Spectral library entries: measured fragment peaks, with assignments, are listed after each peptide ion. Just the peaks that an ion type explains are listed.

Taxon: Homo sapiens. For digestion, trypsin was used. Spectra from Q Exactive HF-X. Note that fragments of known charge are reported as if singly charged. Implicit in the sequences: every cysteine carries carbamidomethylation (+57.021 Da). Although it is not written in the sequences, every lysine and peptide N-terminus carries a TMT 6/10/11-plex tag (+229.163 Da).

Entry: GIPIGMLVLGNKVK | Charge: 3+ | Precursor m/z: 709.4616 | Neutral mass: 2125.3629
mz        I(rel)    label
104.053   102       M immonium
183.150   136       int(IP-CO)
211.145   68        int(IP)
230.171   1000      tag ion
259.198   50        a1
268.167   117       int(PIG)
287.193   450       b1
302.154   38        int(IGM)
372.282   514       a2
376.277   348       y1
399.209   89        int(PIGM)
400.277   568       b2
475.346   97        y2
512.292   67        int(PIGML)
610.415   60        b4
611.361   40        int(PIGMLV)
667.437   231       b5
770.483   40        a6
798.477   223       b6
832.604   66        y3
911.563   51        b7
912.563   58        b7 isotope
1003.670  335       y5
1010.630  43        b8
1116.755  309       y6
1215.823  124       y7
1328.907  81        y8
1516.971  149       y10
1727.107  278       y12
//
Match confidence: firm, 99%